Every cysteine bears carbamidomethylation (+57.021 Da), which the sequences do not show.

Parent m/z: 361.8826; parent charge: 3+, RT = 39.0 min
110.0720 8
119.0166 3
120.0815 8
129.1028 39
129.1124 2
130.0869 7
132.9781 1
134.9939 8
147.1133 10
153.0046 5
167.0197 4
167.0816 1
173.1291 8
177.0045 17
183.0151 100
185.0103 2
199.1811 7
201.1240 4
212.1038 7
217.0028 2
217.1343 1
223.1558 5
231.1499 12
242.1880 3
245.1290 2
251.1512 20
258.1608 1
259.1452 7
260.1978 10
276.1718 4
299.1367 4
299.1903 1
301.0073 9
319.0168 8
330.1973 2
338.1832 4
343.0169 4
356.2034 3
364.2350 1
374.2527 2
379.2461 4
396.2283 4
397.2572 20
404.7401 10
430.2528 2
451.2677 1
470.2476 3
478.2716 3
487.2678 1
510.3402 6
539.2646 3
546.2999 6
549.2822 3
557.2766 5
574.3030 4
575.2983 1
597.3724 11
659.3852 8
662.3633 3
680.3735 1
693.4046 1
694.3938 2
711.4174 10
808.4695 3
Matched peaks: 147.1133 y1 +K | 260.1978 y2 +L | 397.2572 y3 +H | 510.3402 y4 +L | 597.3724 y5 +S | 299.1903 y5(2+) | 711.4174 y6 +N | 808.4695 y7 +P | 404.7401 y7(2+) | 478.2716 y8(2+) +F | 276.1718 b2 +KF | 487.2678 b4 +PN | 574.3030 b5 +S | 129.1028 y1-H2O | 130.0869 y1-NH3 | 242.1880 y2-H2O | 379.2461 y3-H2O | 693.4046 y6-H2O | 694.3938 y6-NH3 | 396.2283 y7-NH3(2+) | 258.1608 b2-H2O | 259.1452 b2-NH3 | 557.2766 b5-NH3 | 356.2034 precursor-NH3(3+) | 299.1367 int(PNS) | 338.1832 int(SLH) | 364.2350 int(LHL) | 451.2677 int(SLHL) | 549.2822 int(PNSLH) | 662.3633 int(PNSLHL) | 110.0720 imm. H | 120.0815 imm. F
Peptide candidates: {"KFPNSLHLK": 0.99}
Mods: none | Backbone bonds with an ion: 8 of 8 | Organism: Homo sapiens | Order taken from the database: none

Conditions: Sample source (organism): Homo sapiens. Fragmentation type: HCD.